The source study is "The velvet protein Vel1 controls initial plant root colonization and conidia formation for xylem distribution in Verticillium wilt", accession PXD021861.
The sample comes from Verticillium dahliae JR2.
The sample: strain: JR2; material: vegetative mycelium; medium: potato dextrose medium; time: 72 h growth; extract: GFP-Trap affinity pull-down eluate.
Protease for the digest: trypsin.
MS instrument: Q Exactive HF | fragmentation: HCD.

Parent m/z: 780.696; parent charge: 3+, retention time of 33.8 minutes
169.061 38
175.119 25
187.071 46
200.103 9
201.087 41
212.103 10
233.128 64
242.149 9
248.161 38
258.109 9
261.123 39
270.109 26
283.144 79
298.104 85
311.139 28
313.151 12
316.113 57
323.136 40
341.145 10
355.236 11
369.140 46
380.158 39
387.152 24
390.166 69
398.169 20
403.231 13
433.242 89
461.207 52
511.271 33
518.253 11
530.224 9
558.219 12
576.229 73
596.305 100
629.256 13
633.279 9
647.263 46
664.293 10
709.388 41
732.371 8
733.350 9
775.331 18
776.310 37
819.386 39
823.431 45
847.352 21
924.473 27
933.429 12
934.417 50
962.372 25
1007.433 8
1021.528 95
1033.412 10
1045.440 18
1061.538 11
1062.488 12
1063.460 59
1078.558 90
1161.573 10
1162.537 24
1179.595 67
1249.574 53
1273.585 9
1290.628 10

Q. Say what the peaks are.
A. 248.16 y2, 433.24 y4, 596.31 y5, 709.39 y6, 823.43 y7, 924.47 y8, 1021.53 y9, 511.27 y9^2, 1078.56 y10, 1179.60 y11, 187.07 b2, 316.11 b3, 387.15 b4, 647.26 b6, 776.31 b7, 847.35 b8, 962.37 b9, 1033.41 b10, 1061.54 y10-17, 1290.63 y12-17, 169.06 b2-18, 298.10 b3-18, 369.14 b4-18, 629.26 b6-18, 200.10 internal AQ, 201.09 internal EA, 233.13 internal PY-28, 258.11 internal GEA, 261.12 internal PY, 313.15 internal PTN, 390.17 internal PYE, 461.21 internal EAPY, 576.23 internal PYEAD

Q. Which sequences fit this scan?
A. EGEAPYEADAQTGPTNLYGQTK
Chance of being right: 0.99
Probable co-eluting peptide: FYSVENSVDDVER, charge 2, m/z 779.86; its peaks: 175.12 y1, 311.14 b2, 398.17 b3, 403.23 y3, 518.25 y4, 819.39 y7, 933.43 y8